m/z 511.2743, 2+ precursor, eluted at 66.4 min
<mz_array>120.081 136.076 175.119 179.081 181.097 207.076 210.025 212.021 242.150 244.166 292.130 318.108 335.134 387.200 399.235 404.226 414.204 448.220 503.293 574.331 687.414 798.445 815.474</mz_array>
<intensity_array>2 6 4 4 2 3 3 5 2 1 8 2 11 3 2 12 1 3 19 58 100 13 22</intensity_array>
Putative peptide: (carb)-YQLAVTQR
Probability: 85%
Close rivals: other (15%)
Modified residues: carbamylation on the N-terminus
Precursor error: -1.2 ppm
Matched intensity: 92%
Taxon: Homo sapiens
Fragment assignments:
175.119: y1
404.226: y3
503.293: y4
574.331: y5
687.414: y6
815.474: y7
207.076: b1
335.134: b2
448.220: b3
387.200: y3-NH3
798.445: y7-NH3
399.235: y7-H2O++
318.108: b2-NH3
179.081: a1
242.150: internal-QL
136.076: imm(Y)

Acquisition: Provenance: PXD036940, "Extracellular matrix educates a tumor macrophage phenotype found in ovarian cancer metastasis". Sample source (organism): Homo sapiens. Digestion was done with trypsin. Note that the instrument was Q Exactive.